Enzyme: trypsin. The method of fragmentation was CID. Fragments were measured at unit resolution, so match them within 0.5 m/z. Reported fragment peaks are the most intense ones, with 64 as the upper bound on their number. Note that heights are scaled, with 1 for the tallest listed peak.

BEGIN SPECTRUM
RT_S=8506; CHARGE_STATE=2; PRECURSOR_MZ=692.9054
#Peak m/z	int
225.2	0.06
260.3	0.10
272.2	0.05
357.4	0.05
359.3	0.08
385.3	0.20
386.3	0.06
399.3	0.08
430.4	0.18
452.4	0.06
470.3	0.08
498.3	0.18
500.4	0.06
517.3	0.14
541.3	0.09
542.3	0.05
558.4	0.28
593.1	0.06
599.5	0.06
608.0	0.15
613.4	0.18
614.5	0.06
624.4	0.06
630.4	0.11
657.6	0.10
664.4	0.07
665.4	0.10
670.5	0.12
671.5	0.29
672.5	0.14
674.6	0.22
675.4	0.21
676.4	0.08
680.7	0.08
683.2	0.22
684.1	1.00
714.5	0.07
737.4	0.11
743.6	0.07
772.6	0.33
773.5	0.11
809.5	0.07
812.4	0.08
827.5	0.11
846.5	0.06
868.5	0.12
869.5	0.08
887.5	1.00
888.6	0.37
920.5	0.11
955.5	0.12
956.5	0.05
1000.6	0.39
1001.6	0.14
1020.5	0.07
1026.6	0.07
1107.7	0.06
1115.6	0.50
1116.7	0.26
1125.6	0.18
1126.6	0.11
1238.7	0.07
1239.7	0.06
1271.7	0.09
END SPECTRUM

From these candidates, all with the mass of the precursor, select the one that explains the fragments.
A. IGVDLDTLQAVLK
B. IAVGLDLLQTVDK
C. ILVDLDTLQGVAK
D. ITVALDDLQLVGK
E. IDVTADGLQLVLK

A fits best. Matched b and y ion counts: 21 for A, 2 for B, 2 for C, 11 for D and 11 for E.

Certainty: secure, 99%
Ion assignments: 260.3 -> y2, 357.4 -> a4, 359.3 -> y3, 385.3 -> b4, 386.3 -> b4 13C, 430.4 -> y4, 470.3 -> a5, 498.3 -> b5, 541.3 -> y5-NH3, 558.4 -> y5, 608.0 -> y11 2+, 613.4 -> b6, 614.5 -> b6 13C, 671.5 -> y6, 672.5 -> y6 13C, 684.1 -> prec-H2O 2+, 714.5 -> b7, 772.6 -> y7, 773.5 -> y7 13C, 809.5 -> b8-H2O, 827.5 -> b8, 887.5 -> y8, 888.6 -> y8 13C, 955.5 -> b9, 956.5 -> b9 13C, 1000.6 -> y9, 1001.6 -> y9 13C, 1026.6 -> b10, 1107.7 -> b11-H2O, 1115.6 -> y10, 1116.7 -> y10 13C, 1125.6 -> b11, 1126.6 -> b11 13C, 1238.7 -> b12, 1239.7 -> b12 13C, 1271.7 -> y12